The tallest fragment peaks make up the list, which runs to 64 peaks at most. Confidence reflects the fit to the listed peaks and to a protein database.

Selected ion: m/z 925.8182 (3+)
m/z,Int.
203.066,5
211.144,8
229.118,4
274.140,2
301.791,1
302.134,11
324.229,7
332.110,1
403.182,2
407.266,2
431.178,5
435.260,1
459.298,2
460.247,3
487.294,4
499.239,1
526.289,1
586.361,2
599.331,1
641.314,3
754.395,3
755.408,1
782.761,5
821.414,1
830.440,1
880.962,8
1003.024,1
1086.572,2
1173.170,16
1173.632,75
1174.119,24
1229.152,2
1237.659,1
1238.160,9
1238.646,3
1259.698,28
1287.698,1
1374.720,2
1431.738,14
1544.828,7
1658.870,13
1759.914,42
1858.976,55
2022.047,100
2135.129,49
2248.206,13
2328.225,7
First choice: SDVEPLLYVTNLGDSQVMVVRPSTR - confident
PTMs: none; Calculated mass: 2774.4273 Da; Matched intensity: 72%; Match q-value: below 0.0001; Source protein: Protein phosphatase (SMACR_04268, A0A8S9A0T5); Location: 336-360; Protein's organism: Sordaria macrospora; Neutral mass: 2774.433 Da; Stretches of unproven order: S1-D2, S15-R21, P22-R25
Peak annotations: 460.247 y4+, 1259.698 y11+, 1374.720 y12+, 1431.738 y13+, 1544.828 y14+, 1658.870 y15+, 1759.914 y16+, 1858.976 y17+, 2022.047 y18+, 2135.129 y19+, 2248.206 y20+, 1237.659 y22++, 203.066 b2+, 302.134 b3+, 431.178 b4+, 641.314 b6+, 754.395 b7+, 599.331 y5-NH3+, 821.414 y15-NH3++, 1003.024 y18-NH3++, 2328.225 y21-NH3+, 1229.152 y22-NH3++, 274.140 a3+, 403.182 a4+, 211.144 internal PL, 229.118 internal VE, 324.229 internal PLL, 487.294 internal PLLY, 586.361 internal PLLYV

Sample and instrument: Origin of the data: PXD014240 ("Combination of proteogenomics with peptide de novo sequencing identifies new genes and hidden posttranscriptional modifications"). Sample species: Sordaria macrospora. Sample conditions: strain: R19027 (wild type); genotype: wild type; genome: PRJNA391581; material: mycelium; time: 7 days; medium: BMM liquid medium; method: trypsin digestion, pH 8. The protein sample was treated with trypsin for digestion.